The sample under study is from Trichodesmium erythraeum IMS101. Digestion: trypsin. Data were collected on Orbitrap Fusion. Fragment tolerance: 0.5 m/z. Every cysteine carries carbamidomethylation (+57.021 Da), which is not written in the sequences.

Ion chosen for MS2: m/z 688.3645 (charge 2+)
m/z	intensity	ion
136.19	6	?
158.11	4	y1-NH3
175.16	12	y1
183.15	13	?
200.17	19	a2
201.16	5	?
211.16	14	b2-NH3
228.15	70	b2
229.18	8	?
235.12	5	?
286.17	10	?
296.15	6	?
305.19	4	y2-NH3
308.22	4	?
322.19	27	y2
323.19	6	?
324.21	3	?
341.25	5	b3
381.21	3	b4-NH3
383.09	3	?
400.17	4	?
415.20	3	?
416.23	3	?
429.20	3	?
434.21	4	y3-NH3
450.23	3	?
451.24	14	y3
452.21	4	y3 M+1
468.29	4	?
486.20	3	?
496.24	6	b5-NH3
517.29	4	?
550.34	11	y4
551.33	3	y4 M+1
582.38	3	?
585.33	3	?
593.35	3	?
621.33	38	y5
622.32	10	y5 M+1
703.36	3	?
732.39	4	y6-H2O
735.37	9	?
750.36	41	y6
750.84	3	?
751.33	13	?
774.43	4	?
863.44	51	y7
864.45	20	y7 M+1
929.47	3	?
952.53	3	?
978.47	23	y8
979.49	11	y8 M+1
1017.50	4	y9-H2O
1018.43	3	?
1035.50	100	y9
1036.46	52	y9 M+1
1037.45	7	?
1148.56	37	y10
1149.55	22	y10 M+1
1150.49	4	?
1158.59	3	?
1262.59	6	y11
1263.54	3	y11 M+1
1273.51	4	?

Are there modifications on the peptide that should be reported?
No, none.

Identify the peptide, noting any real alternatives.
LNIGDLEAVEFR
Confidence: almost certain, 99%

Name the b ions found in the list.
b2 and b3.

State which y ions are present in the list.
y1, y2, y3, y4, y5, y6, y7, y8, y9, y10 and y11.

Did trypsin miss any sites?
Zero.

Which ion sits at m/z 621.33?
m/z 621.33, ion y5, the last 5 residues (AVEFR), charge 1+.